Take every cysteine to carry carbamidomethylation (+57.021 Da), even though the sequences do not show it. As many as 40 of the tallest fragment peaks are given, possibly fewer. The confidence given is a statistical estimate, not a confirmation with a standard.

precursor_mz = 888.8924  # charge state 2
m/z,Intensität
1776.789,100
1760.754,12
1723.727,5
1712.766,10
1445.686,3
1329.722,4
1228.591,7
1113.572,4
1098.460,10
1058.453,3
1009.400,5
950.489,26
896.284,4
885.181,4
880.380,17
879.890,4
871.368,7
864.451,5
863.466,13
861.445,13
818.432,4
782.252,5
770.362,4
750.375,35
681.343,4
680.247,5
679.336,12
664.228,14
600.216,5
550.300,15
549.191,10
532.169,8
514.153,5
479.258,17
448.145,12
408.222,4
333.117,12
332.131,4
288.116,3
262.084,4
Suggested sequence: M[+15.9949]NADTDYSIAEAAFNK
Probability correct: 0.99
Elemental formula: C75H113N19O29S
Theoretical neutral mass: 1775.7672 Da
Precursor mass error: +1.7 ppm
Share of listed intensity explained: 53%
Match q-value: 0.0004
Species: Escherichia coli
Neutral mass: 1775.770 Da
Specificity: one end was not made by the enzyme
Peak identities: b2 (262.084), internal ADT (288.116), b3 (333.117), y3 (408.222), b4 (448.145), y4 (479.258), b5-NH3 (532.169), b5 (549.191), y5 (550.300), b6 (664.228), y6 (679.336), y7 (750.375), y8 (863.466), p-H2O(2+) (879.890), p-NH3(2+) (880.380), y9 (950.489), b9-H2O (1009.400), b10 (1098.460), y10 (1113.572), y11 (1228.591)

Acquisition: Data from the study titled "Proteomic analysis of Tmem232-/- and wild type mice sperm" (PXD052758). Organism(s): Mus musculus. The sample: material: sperm from caudal epididymis; time: 8 weeks old; multiplexed genotypes: Tmem232 knockout and wild type. Proteins were proteolysed with trypsin. The instrument was timsTOF Pro. These are deconvoluted peaks, so an ion of higher charge, the precursor included, can appear at its 1+ m/z.